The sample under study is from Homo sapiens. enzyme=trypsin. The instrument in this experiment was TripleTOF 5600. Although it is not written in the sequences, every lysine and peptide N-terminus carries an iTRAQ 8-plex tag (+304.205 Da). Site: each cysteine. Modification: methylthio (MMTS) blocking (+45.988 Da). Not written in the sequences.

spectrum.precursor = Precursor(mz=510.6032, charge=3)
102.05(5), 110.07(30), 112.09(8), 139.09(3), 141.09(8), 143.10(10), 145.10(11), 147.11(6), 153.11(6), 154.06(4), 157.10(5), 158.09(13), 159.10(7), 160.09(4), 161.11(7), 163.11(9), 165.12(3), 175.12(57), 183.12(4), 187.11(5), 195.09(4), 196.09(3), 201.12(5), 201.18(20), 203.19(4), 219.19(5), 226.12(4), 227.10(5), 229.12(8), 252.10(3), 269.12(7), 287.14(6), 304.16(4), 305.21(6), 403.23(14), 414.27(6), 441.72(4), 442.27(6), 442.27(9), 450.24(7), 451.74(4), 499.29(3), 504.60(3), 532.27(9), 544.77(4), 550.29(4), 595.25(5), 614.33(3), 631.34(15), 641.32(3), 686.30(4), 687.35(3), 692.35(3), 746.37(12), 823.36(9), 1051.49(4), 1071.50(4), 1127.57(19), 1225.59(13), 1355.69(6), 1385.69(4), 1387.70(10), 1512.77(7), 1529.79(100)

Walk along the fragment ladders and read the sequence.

Precursor record: m/z 510.6032 | charge 3+ | neutral mass 1528.788 Da.

y series from the C-terminal end, starting value H2O + H+ (19.018):
y1 175.12: +156.10 = R
y2 304.16: +129.04 = E
y3 403.23: +99.07 = V
y4 532.27: +129.04 = E
y5 631.34: +99.07 = V
y6 746.37: +115.03 = D
How far from the last y ion to MH+? 783.43 = an unassigned stretch

b series (read from the N-terminus; start 1.007, a proton):
b1 442.27: +441.26 = H with the terminal +304.21
b2 499.29: +57.02 = G
b ion 1127.57: +628.28 = an unassigned stretch
b ion 1355.69: +228.12 = possibly D + L/I, or E + V (order not shown)
Delta (MH+ - H2O - last b): 156.09 = R

b 499.29 plus y 746.37 differs from the neutral mass plus two protons by 285.14 = possibly E + R, or V + W (order not shown)

Combined: HG[285.14]DVEVER. These steps give only the mass of each gap.

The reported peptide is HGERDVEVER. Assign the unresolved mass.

The gap of 285.14 is ER, calculated 285.144.
Total: 1528.790 Da calculated, 1528.788 Da from the precursor.

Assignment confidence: secure, 99%
Fragment assignments: 110.07 = imm(H) | 112.09 = imm(R-NH3) | 175.12 = y1 | 287.14 = y2-NH3 | 304.16 = y2 | 305.21 = whole tag | 403.23 = y3 | 414.27 = a1 | 441.72 = b5-NH3++ | 442.27 = b1 | 450.24 = b5++ | 451.74 = y7++ | 499.29 = b2 | 504.60 = precursor-H2O+++ | 532.27 = y4 | 544.77 = y9++ | 614.33 = y5-NH3 | 631.34 = y5 | 746.37 = y6 | 1071.50 = y9-NH3 | 1127.57 = b7 | 1355.69 = b9 | 1529.79 = precursor